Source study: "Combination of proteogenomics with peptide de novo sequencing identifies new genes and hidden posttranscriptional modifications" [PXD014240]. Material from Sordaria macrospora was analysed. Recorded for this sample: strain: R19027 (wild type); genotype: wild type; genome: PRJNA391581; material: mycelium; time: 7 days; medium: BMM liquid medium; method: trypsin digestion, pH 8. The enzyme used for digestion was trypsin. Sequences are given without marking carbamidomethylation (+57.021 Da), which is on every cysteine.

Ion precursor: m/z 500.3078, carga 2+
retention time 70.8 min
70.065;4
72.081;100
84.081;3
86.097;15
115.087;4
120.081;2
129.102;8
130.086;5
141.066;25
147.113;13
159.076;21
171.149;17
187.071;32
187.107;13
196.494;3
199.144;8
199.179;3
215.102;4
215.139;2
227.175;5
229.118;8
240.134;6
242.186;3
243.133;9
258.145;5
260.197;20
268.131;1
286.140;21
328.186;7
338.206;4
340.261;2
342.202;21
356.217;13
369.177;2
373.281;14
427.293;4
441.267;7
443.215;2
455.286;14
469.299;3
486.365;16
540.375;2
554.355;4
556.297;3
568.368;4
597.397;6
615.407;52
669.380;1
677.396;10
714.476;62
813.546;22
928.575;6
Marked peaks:
* 72.081 = immonium V
* 84.081 = immonium K-NH3
* 86.097 = immonium L/I
* 129.102 = y1-H2O
* 130.086 = y1-NH3
* 147.113 = y1
* 159.076 = a2
* 171.149 = internal VV-CO
* 187.071 = b2
* 187.107 = internal DV-CO
* 199.144 = internal VV
* 199.179 = internal LL-CO
* 215.102 = internal DV
* 215.139 = internal EL-CO
* 227.175 = internal LL
* 229.118 = internal VE
* 242.186 = y2-H2O
* 243.133 = internal EL
* 258.145 = a3
* 260.197 = y2
* 268.131 = b3-H2O
* 286.140 = b3
* 328.186 = internal VVE
* 338.206 = internal ELL-H2O
* 340.261 = internal LLL
* 342.202 = internal VEL
* 356.217 = internal ELL
* 373.281 = y3
* 443.215 = internal DVVE
* 455.286 = internal VELL
* 469.299 = internal ELLL
* 486.365 = y4
* 597.397 = y5-H2O
* 615.407 = y5
* 714.476 = y6
* 813.546 = y7
* 928.575 = y8
Putative peptide: ADVVELLLK - 99%
Formula: C46H82N10O14; Mass error: -0.2 ppm; Backbone bonds with an ion: 8 of 8; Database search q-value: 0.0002; Organism: Sordaria macrospora; Precursor neutral mass: 998.601 Da; Peptide ends: one end was not made by the enzyme; Order taken from the database: none